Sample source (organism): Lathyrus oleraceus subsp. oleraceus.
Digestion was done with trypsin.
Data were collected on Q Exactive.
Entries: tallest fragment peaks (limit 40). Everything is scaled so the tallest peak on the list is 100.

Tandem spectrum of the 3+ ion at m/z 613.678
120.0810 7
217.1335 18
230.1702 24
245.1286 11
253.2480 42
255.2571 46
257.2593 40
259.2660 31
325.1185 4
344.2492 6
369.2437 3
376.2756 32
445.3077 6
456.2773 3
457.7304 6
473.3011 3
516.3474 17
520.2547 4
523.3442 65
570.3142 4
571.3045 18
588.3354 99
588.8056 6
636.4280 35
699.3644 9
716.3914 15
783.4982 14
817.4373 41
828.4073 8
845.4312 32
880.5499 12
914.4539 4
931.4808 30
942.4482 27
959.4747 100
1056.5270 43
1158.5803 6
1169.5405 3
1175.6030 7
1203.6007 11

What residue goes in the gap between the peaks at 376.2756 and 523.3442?
The gap comes to 147.0686. The residue that fits is phenylalanine (F), residue mass 147.0684.

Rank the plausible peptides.
(tmt)-RSDQENPFIFK(tmt), probability 99%

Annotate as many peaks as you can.
| m/z | ion |
|---|---|
| 376.28 | y1 |
| 523.34 | y2 |
| 636.43 | y3 |
| 783.50 | y4 |
| 880.55 | y5 |
| 473.30 | b2 |
| 588.34 | b3 |
| 716.39 | b4 |
| 845.43 | b5 |
| 959.47 | b6 |
| 1056.53 | b7 |
| 1203.60 | b8 |
| 456.28 | b2-NH3 |
| 570.31 | b3-H2O |
| 571.30 | b3-NH3 |
| 699.36 | b4-NH3 |
| 828.41 | b5-NH3 |
| 942.45 | b6-NH3 |
| 520.25 | b7-NH3 2+ |
| 445.31 | a2 |
| 817.44 | a5 |
| 931.48 | a6 |
| 1175.60 | a8 |
| 217.13 | int(PF-CO) |
| 245.13 | int(PF) |
| 120.08 | imm(F) |
| 230.17 | intact tag |

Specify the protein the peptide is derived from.
Provicilin (P02854, Pisum sativum), residues 16 to 26; the same sequence is also encoded elsewhere (other genes: 9).

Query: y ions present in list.
y1, y2, y3, y4 and y5.

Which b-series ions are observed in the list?
b2, b3, b4, b5, b6, b7 and b8.